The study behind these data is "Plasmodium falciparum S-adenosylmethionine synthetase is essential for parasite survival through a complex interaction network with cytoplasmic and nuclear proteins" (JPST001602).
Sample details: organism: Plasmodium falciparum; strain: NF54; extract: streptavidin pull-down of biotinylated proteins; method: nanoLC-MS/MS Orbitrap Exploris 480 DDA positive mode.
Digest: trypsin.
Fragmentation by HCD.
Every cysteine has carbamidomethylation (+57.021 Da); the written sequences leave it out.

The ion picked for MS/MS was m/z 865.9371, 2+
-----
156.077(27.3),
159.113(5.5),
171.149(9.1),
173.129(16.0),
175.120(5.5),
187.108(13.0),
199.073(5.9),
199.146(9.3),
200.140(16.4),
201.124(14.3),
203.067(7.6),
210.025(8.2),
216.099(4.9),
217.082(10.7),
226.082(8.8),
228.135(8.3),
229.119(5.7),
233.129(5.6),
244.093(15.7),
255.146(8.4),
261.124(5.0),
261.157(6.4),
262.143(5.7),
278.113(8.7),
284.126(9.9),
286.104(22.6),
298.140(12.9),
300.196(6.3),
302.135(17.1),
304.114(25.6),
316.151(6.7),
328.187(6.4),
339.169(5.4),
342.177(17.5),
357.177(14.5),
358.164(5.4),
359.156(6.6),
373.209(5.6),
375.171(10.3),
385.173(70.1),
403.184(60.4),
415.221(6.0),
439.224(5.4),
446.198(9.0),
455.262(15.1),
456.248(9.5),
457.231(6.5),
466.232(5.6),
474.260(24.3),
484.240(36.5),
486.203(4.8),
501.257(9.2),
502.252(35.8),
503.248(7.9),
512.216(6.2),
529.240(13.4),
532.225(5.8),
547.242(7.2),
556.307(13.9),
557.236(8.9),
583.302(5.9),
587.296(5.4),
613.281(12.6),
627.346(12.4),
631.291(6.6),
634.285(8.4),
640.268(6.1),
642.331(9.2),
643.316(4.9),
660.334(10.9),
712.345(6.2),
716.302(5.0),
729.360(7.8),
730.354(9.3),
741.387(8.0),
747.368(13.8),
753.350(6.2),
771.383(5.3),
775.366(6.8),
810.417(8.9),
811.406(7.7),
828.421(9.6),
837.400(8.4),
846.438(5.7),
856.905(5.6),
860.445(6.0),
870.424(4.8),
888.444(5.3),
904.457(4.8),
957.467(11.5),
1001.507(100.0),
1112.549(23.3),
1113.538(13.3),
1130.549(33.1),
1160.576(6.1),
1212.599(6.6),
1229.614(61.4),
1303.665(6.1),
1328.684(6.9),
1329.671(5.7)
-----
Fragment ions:
m/z 373.21: y3 +PEK
m/z 474.26: y4 +T
m/z 634.29: y5 +C
m/z 747.37: y6 +I
m/z 860.45: y7 +I
m/z 1303.67: y11
m/z 244.09: b2 +EN
m/z 357.18: b3 +I
m/z 456.25: y4-H2O
m/z 457.23: y4-NH3
m/z 729.36: y6-H2O
m/z 730.35: y6-NH3
m/z 643.32: y11-H2O^2+
m/z 226.08: b2-H2O
m/z 339.17: b3-H2O
m/z 216.10: a2
Sequence: ENIAESNIIICTPEK 90%
Theoretical neutral mass: 1729.8557 Da
Precursor error: +2.3 ppm
Cleavages seen: 8 of 14
Measured neutral mass: 1729.860 Da
Residues the ladder does not order: E1-N2, E5-I8, P13-K15